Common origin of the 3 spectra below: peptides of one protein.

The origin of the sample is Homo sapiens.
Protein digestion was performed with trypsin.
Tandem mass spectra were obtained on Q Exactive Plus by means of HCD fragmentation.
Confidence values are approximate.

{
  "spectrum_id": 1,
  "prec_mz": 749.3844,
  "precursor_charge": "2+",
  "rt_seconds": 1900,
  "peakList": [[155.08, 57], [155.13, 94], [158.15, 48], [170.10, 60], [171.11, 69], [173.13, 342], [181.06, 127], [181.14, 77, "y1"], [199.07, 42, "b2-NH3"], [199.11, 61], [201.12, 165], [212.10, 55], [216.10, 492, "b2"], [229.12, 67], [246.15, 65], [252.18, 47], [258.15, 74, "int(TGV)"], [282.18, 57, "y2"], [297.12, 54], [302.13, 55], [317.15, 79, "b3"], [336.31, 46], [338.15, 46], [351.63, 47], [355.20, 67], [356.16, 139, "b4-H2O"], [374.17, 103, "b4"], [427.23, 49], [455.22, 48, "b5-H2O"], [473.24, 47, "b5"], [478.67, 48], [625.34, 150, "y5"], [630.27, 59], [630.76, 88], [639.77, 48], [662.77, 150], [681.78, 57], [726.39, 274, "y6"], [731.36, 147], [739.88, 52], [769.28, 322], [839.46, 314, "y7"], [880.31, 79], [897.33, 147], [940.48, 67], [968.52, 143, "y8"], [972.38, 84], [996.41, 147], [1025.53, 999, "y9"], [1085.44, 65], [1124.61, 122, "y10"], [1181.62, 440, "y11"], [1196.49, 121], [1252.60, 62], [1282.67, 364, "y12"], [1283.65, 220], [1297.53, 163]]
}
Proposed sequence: SQTGVGELTTQNTR[Label:13C(6)] - confident, 99%

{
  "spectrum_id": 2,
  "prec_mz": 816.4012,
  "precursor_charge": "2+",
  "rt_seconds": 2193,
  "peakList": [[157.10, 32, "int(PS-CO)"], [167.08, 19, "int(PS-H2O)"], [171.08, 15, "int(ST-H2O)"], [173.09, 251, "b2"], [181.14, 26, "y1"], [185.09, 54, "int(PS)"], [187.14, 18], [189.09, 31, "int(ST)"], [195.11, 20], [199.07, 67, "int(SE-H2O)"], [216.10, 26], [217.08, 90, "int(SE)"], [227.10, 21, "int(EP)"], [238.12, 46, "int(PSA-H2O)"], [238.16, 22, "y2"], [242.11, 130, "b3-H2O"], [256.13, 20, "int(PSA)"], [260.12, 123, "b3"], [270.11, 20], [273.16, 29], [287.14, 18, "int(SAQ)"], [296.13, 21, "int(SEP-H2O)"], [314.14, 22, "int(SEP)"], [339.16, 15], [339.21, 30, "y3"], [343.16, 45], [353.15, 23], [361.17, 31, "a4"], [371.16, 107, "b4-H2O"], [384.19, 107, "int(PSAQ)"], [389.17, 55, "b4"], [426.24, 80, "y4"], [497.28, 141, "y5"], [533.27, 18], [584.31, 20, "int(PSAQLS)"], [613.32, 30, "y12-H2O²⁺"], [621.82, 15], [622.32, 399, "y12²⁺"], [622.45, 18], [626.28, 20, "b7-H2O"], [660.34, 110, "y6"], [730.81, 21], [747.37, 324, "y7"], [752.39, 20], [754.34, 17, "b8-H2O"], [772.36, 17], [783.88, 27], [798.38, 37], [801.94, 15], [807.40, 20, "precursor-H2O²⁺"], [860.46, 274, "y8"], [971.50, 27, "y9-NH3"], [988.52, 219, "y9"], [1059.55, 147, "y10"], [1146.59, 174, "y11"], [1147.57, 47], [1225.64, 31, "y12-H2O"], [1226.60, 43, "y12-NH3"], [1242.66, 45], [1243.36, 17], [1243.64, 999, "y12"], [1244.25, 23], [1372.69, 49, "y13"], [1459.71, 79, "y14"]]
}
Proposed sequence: TASEPSAQLSYASTGR[Label:13C(6)] - confident, 99%

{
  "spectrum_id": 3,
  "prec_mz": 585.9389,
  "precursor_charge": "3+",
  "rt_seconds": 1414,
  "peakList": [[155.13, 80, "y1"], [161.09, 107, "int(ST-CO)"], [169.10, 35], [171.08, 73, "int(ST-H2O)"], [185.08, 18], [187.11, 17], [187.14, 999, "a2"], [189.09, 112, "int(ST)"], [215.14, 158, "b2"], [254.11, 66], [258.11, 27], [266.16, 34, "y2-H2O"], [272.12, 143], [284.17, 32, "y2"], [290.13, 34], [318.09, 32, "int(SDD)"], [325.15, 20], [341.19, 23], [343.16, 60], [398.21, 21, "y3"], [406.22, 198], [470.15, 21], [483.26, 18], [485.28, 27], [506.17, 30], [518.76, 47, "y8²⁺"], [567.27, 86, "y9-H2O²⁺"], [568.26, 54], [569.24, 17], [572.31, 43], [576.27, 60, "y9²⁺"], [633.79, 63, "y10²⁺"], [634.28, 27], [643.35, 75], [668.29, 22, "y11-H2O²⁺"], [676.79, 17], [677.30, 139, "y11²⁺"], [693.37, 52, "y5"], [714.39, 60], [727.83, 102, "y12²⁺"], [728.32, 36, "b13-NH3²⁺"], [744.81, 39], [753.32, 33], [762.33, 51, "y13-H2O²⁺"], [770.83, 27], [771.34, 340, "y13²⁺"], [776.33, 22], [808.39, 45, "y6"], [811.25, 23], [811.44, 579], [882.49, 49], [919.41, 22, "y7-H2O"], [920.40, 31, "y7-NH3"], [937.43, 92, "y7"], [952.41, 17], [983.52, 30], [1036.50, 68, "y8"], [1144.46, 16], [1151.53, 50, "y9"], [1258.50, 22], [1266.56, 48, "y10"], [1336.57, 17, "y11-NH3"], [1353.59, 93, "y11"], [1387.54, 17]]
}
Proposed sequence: TLSTSDDVEDR[Label:13C(6)15N(4)]ENEK[Label:13C(6)15N(2)] - confident, 99%

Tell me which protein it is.
Exocyst complex component 4 (EXOC4, Q96A65).

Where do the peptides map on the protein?
TLSTSDDVEDRENEK (30-44), TASEPSAQLSYASTGR (408-423), SQTGVGELTTQNTR (935-948).

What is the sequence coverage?
45 of 974 residues; coverage 5%.